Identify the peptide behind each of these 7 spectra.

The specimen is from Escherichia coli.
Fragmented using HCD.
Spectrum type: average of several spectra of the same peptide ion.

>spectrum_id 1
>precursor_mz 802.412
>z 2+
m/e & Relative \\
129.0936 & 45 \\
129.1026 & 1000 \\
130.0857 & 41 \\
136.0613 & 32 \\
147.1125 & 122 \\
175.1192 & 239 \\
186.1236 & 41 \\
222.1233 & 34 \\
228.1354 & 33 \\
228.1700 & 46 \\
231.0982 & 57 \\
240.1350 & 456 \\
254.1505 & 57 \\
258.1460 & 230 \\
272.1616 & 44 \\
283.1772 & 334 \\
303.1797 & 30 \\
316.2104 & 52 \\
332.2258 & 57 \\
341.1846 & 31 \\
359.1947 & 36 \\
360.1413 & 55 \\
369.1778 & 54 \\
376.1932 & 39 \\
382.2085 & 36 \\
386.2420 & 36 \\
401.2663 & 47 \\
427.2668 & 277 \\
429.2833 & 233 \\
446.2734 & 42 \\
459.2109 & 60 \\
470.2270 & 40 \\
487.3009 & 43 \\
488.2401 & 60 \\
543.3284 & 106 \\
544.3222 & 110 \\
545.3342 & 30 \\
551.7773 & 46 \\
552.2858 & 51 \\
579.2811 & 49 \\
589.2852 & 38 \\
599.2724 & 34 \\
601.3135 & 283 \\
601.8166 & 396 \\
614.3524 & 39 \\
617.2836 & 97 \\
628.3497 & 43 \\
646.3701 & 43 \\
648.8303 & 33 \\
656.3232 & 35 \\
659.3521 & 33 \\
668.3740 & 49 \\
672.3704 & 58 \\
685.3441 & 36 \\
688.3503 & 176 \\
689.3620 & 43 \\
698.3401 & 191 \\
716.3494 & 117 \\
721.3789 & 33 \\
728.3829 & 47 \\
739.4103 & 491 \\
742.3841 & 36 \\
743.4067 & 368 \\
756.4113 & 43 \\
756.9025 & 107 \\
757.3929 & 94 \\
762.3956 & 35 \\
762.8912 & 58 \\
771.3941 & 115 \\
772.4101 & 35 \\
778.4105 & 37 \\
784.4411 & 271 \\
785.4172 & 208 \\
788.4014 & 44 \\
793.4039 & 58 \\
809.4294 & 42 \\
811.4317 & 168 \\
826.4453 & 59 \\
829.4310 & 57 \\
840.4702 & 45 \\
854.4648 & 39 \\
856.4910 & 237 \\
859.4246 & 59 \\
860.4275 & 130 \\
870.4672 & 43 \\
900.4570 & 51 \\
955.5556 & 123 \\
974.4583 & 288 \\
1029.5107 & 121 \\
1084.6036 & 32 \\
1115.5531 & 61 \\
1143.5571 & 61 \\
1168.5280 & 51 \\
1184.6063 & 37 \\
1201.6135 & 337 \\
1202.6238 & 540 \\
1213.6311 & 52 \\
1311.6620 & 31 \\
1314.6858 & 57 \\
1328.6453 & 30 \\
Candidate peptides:
1) EK(+31.99)TEEVIAENPGKK | 98%
Molecular formula: C67H114N18O27
Monoisotopic mass: 1602.8101 Da
Bonds covered: 11 of 13
Organism: Escherichia coli
Order not fixed by the main ion series: E1-K2, G12-K13
Ions assigned:
y1 147.11
y3 332.23
y4 429.28
y5 543.33
y6 672.37
y7 743.41
y8 856.49
y9 955.56
y10 1084.60
y11 1213.63
y12 1314.69
y1-H2O 129.10
y1-NH3 130.09
y12-H2O++ 648.83
b10-H2O++ 579.28
b12-H2O++ 656.32
parent-H2O++ 793.40

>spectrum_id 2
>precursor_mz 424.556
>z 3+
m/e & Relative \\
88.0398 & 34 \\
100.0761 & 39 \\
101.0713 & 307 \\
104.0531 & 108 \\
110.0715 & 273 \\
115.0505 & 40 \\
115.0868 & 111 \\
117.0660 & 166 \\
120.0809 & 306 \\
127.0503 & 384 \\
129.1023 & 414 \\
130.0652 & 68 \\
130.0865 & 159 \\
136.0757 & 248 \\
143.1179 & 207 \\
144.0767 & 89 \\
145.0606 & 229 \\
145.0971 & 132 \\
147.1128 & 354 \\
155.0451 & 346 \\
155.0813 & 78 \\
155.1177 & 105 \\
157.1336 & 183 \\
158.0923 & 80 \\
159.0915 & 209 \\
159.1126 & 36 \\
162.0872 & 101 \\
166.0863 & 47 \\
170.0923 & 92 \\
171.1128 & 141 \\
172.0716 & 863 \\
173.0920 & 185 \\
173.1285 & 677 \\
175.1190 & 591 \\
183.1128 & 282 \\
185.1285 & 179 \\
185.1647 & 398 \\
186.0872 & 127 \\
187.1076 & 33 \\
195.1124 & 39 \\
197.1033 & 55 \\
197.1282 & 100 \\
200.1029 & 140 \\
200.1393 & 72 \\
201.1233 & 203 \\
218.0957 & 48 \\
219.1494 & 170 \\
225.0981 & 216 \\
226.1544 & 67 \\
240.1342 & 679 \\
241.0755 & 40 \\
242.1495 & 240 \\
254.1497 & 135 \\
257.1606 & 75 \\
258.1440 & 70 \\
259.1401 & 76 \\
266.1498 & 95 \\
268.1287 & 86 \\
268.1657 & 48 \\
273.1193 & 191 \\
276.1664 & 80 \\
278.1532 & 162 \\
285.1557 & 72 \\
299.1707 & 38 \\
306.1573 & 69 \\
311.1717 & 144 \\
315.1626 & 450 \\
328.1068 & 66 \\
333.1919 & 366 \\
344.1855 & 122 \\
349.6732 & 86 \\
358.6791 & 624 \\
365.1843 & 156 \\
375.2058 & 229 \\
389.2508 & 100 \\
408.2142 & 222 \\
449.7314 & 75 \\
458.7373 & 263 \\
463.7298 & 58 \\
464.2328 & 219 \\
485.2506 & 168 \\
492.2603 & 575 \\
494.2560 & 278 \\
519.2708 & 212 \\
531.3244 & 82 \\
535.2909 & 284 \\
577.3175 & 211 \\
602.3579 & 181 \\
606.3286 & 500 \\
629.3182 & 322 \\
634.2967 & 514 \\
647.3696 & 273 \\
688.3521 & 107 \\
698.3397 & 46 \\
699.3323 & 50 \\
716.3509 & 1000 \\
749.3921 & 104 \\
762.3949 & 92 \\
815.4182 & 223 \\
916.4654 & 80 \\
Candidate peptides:
1) GNIATVSHCITR | 99%
Molecular formula: C52H90N18O17S
Monoisotopic mass: 1270.6452 Da
Bonds covered: 10 of 11
Organism: Escherichia coli
Order not fixed by the main ion series: G1-N2
Ions assigned:
y1 175.12
y2 276.17
y3 389.25
y4 492.26
y5 629.32
y5++ 315.16
y6 716.35
y6++ 358.68
y7 815.42
y7++ 408.21
y8 916.47
y8++ 458.74
y9++ 494.26
b2 172.07
b3 285.16
y1-NH3 158.09
y2-NH3 259.14
y5-H2O++ 306.16
y6-H2O 698.34
y6-H2O++ 349.67
y8-H2O++ 449.73
y9-H2O++ 485.25
b2-NH3 155.05
b3-NH3 268.13
b8-H2O 762.39
a2 144.08
a3 257.16
internal NIA 299.17
internal SHC 328.11
imm. H 110.07

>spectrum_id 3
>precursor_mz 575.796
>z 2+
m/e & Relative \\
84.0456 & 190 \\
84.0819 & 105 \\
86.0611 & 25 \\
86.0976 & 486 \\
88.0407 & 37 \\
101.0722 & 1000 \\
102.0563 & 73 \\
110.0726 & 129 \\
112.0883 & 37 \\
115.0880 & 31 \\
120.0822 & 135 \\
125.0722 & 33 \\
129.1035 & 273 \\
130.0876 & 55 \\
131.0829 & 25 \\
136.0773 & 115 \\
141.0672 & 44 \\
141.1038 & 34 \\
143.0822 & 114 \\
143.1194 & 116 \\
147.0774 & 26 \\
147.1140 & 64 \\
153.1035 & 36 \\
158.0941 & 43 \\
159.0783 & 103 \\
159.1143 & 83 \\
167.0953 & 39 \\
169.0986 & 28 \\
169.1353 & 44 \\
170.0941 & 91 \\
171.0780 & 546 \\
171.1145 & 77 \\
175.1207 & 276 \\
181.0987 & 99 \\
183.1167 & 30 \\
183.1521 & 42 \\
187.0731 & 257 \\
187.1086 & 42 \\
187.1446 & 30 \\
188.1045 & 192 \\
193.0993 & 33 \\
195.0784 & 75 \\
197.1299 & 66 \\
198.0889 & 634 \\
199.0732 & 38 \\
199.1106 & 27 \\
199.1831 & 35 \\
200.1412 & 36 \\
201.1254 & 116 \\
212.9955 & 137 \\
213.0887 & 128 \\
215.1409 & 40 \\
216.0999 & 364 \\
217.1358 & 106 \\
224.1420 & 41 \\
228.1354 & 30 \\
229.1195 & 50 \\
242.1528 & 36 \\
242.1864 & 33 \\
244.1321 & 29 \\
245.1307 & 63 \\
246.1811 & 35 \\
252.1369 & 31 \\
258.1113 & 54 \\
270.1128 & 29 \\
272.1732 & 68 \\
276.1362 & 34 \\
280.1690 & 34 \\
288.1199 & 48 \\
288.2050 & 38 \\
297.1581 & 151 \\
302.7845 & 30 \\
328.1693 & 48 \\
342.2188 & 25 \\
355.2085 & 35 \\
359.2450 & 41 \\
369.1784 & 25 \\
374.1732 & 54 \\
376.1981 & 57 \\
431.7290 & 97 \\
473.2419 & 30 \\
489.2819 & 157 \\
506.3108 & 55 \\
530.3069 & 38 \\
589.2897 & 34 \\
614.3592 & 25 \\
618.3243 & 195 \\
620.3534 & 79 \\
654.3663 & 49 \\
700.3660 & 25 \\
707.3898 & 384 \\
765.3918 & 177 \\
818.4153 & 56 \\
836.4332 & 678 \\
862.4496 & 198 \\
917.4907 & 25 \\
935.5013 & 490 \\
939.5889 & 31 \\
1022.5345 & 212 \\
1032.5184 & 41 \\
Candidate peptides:
1) (+57.02)-ASVESNFALR | 99%
Molecular formula: C49H79N15O17
Monoisotopic mass: 1149.5778 Da
Bonds covered: 9 of 9
Organism: Escherichia coli
Order not fixed by the main ion series: none
Ions assigned:
y1 175.12
y2 288.21
y3 359.25
y4 506.31
y5 620.35
y6 707.39
y7 836.43
y8 935.50
y9 1022.53
b2 216.10
y1-NH3 158.09
y3-NH3 342.22
y4-NH3 489.28
y7-H2O 818.42
y8-H2O 917.49
b2-H2O 198.09
b3-H2O 297.16
a1 101.07
a2 188.10
internal SV-CO 159.11
internal SV-H2O 169.10
internal SV 187.11
internal VE-CO 201.13
internal VE 229.12
imm. E-H2O 84.05
imm. L/I 86.10
imm. E 102.06
imm. R-NH3 112.09
imm. F 120.08

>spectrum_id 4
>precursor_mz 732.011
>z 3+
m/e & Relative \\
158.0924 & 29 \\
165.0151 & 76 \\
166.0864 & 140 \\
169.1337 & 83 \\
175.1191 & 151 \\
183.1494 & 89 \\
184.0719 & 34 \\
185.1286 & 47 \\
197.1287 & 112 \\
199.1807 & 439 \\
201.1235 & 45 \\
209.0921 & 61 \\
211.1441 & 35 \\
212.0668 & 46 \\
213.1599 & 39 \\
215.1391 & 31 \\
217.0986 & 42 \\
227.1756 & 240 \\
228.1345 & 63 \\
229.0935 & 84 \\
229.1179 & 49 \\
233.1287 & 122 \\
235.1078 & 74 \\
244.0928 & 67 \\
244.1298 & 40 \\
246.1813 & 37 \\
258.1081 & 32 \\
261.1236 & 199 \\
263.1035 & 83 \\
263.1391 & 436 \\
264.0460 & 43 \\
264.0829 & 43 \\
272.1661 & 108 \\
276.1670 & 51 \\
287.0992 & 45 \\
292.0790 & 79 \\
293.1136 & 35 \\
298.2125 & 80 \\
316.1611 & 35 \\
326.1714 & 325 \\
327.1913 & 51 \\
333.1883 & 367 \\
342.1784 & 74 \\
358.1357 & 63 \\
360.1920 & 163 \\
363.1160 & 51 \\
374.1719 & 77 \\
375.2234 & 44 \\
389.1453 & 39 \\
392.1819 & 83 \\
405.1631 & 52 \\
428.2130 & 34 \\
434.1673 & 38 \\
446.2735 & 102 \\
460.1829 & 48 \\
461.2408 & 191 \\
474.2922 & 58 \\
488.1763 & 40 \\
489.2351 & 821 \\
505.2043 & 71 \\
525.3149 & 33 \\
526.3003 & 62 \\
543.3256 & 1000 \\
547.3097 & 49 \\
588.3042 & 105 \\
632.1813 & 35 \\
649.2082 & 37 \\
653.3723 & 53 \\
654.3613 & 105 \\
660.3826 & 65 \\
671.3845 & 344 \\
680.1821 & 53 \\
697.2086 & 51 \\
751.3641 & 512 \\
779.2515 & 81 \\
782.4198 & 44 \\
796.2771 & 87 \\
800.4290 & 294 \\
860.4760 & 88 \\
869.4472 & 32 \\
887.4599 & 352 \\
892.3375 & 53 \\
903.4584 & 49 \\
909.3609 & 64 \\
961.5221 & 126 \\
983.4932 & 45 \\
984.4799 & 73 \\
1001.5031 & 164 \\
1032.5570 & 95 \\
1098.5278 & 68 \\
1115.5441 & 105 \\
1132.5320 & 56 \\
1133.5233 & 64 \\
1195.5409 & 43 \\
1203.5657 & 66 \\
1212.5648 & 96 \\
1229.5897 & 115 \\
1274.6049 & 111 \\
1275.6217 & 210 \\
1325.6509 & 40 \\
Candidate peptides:
1) FDGNAC(+31.99)VLLNNNSEQPIGTR | 99%
Molecular formula: C90H144N28O34S
Monoisotopic mass: 2193.0120 Da
Bonds covered: 14 of 19
Organism: Escherichia coli
Order not fixed by the main ion series: F1-D2, G3-N4, C6-L9
Ions assigned:
y1 175.12
y2 276.17
y3 333.19
y4 446.27
y5 543.33
y5++ 272.17
y6 671.38
y7 800.43
y8 887.46
y9 1001.50
y10 1115.54
y11 1229.59
b2 263.10
b4 434.17
b5 505.20
y1-NH3 158.09
y3-NH3 316.16
y5-H2O 525.31
y5-NH3 526.30
y6-H2O 653.37
y6-NH3 654.36
y6-H2O++ 327.19
y7-H2O 782.42
y8-H2O 869.45
y9-H2O 983.49
y9-NH3 984.48
y10-NH3 1098.53
y11-NH3 1212.56
y12-NH3 1325.65
b5-NH3 488.18
a2 235.11
internal DGN 287.10
internal LNN 342.18
internal DGNA 358.14
internal C(+31.99)VLL 461.24

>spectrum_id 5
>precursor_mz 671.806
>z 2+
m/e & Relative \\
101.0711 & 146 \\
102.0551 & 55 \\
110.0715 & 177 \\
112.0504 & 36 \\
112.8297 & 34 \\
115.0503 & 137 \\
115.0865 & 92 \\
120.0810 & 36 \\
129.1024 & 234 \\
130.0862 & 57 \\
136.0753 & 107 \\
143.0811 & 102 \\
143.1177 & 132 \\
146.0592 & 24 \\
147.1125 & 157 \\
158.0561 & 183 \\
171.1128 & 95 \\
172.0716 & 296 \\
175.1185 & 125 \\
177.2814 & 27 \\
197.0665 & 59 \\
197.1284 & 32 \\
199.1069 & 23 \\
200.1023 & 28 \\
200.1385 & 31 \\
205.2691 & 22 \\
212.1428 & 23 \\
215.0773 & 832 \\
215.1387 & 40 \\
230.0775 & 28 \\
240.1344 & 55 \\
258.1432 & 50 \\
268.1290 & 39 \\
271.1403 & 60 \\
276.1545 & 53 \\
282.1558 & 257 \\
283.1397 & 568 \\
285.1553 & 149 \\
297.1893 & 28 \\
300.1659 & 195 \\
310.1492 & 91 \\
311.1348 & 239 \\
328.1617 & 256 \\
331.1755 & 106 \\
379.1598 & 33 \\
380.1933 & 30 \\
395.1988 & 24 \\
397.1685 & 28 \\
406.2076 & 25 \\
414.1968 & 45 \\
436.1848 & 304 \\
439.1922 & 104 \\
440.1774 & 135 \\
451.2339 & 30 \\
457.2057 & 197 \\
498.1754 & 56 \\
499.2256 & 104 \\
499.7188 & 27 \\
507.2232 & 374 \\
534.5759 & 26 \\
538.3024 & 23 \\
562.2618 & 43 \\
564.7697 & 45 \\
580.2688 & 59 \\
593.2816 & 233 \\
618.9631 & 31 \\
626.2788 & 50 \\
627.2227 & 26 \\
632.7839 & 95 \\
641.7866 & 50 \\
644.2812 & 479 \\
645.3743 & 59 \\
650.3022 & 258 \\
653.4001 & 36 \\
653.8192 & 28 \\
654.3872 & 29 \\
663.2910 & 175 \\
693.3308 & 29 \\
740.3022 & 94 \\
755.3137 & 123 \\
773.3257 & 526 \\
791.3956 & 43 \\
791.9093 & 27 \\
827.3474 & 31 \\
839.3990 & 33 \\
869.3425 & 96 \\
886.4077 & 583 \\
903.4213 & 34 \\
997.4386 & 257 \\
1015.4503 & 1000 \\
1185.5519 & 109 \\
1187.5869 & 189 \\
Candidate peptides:
1) (+43.01)-NGIEIEHAC(+57.02)EK | 99%
Molecular formula: C54H87N17O21S
Monoisotopic mass: 1341.5983 Da
Bonds covered: 10 of 10
Organism: Escherichia coli
Order not fixed by the main ion series: none
Ions assigned:
y1 147.11
y2 276.15
y3 436.18
y4 507.22
y5 644.28
y6 773.33
y7 886.41
y8 1015.45
y9++ 564.77
y10 1185.55
y10++ 593.28
b1 158.06
b2 215.08
b3 328.16
b4 457.21
y1-H2O 129.10
y1-NH3 130.09
y2-H2O 258.14
y6-H2O 755.31
y8-H2O 997.44
y8-H2O++ 499.23
y8-NH3++ 499.72
b2-H2O 197.07
b3-H2O 310.15
b3-NH3 311.13
b4-H2O 439.19
b4-NH3 440.18
a3 300.17
parent-NH3++ 663.29
internal GI-CO 143.12
internal GI 171.11
internal IEH 380.19
internal IEHA 451.23
internal EHAC(+57.02) 498.18
imm. E 102.06
imm. H 110.07

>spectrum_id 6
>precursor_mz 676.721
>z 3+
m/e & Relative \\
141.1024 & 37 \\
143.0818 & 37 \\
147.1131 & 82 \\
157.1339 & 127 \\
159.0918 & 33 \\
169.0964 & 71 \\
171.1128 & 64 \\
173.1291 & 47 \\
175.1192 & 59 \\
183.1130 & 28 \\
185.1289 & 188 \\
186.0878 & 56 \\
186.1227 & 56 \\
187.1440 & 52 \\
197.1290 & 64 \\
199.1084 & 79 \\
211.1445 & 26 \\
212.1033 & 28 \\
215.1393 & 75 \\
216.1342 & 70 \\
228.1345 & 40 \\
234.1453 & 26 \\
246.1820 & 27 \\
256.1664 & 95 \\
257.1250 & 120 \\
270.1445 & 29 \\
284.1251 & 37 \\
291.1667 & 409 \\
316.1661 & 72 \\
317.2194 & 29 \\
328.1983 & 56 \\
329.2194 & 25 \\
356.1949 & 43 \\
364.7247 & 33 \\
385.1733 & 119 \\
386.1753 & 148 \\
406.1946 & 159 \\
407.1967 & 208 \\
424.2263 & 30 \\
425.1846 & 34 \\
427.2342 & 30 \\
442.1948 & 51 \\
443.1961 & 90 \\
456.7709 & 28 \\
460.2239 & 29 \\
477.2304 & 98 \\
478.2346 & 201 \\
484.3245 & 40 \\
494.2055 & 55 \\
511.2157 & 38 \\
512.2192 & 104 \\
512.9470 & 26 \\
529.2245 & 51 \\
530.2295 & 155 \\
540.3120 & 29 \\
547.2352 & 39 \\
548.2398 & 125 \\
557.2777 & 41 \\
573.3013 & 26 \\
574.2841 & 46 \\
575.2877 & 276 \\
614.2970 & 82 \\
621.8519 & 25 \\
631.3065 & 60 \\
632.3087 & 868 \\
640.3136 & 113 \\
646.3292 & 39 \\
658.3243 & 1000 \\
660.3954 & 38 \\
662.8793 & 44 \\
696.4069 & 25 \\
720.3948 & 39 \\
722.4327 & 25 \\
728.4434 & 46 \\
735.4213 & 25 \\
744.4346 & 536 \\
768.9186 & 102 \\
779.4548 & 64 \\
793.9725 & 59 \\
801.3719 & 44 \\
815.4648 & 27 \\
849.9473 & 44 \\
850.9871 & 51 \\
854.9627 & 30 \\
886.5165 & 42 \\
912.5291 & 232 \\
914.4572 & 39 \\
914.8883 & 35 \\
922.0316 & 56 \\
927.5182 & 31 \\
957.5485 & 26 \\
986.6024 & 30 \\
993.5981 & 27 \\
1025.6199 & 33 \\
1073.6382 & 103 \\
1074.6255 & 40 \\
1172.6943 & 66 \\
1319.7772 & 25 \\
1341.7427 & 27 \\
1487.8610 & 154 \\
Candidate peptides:
1) IAAANVPAFVSGKALK(+58.01)DAVK | 90%
Molecular formula: C92H154N24O27
Monoisotopic mass: 2027.1415 Da
Bonds covered: 8 of 19
Organism: Escherichia coli
Order not fixed by the main ion series: I1-A2, A4-V6, A8-V10, S11-D17
Ions assigned:
y1 147.11
y2 246.18
y3 317.22
y10 1074.63
y13++ 696.41
b2 185.13
b3 256.17
b6 540.31
a2 157.13

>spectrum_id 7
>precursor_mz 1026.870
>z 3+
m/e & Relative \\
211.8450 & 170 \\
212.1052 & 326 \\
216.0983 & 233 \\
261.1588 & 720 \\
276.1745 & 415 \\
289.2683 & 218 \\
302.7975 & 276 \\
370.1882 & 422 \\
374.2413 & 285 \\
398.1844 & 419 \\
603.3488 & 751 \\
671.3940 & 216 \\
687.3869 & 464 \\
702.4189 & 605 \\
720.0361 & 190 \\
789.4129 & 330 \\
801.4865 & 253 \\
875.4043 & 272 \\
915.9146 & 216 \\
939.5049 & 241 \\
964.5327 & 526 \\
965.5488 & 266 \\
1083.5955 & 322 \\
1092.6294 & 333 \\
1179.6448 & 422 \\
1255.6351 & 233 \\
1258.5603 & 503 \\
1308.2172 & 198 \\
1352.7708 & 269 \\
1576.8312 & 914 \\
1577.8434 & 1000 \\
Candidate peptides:
1) LFK(+86.04)PGM(+15.99)TVVDLGAAPGGWSQYVVTQIGGK | 85%
Molecular formula: C141H220N34O41S
Monoisotopic mass: 3077.5896 Da
Bonds covered: 7 of 28
Organism: Escherichia coli
Order not fixed by the main ion series: L1-F2, K3-A14, P15-W18, S19-Y21, T24-Q25, I26-K29
Ions assigned:
y4 374.24
y6 603.35
y7 702.42
y8 801.49
y11 1179.64
y15 1576.83
b2 261.16
internal PGG 212.11
internal SQ 216.10
internal PGGW 398.18
y15 isotope 1577.84